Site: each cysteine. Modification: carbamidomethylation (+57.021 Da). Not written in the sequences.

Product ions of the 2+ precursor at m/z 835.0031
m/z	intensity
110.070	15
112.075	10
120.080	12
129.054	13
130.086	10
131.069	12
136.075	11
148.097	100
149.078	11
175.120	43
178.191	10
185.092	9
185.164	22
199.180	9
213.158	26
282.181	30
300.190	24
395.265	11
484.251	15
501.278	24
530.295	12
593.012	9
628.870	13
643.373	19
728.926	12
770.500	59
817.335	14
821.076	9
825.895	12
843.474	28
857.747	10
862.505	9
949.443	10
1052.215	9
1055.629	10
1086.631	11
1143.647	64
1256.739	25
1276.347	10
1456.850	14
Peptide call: LVSLIGSK[+28.0313]TQIPTQR
Estimated confidence: 0.85
Molecular formula: C74H133N21O22
Mass error: -1.1 ppm
Bond coverage: 9 of 14
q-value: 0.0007
Protein: Proteasome subunit alpha type-1 (Psma1, Q9R1P4)
Position in protein: 108-122
Taxon: Mus musculus
Measured neutral mass: 1667.992 Da
Fragment ions:
110.070	15	none
112.075	10	none
120.080	12	none
129.054	13	none
130.086	10	none
131.069	12	none
136.075	11	none
148.097	100	none
149.078	11	none
175.120	43	y1
178.191	10	none
185.092	9	none
185.164	22	a2
199.180	9	none
213.158	26	b2
282.181	30	b3-H2O
300.190	24	b3
395.265	11	b4-H2O
484.251	15	y4-NH3
501.278	24	y4
530.295	12	none
593.012	9	none
628.870	13	y11++
643.373	19	none
728.926	12	y13++
770.500	59	none
817.335	14	none
821.076	9	none
825.895	12	none
843.474	28	y7
857.747	10	none
862.505	9	none
949.443	10	none
1052.215	9	none
1055.629	10	b10
1086.631	11	y9
1143.647	64	y10
1256.739	25	y11
1276.347	10	none
1456.850	14	y13

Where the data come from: Sample species: Mus musculus. Conditions of this sample: strain: C57BL/6; material: primary cortical neurons (embryonic, 7 days in vitro); medium: neurobasal medium with B27; extract: N-terminal peptide enrichment (TAILS); fraction: fraction 1. Cleavage enzyme: trypsin. Tandem mass spectra were obtained on LTQ Orbitrap by means of HCD fragmentation.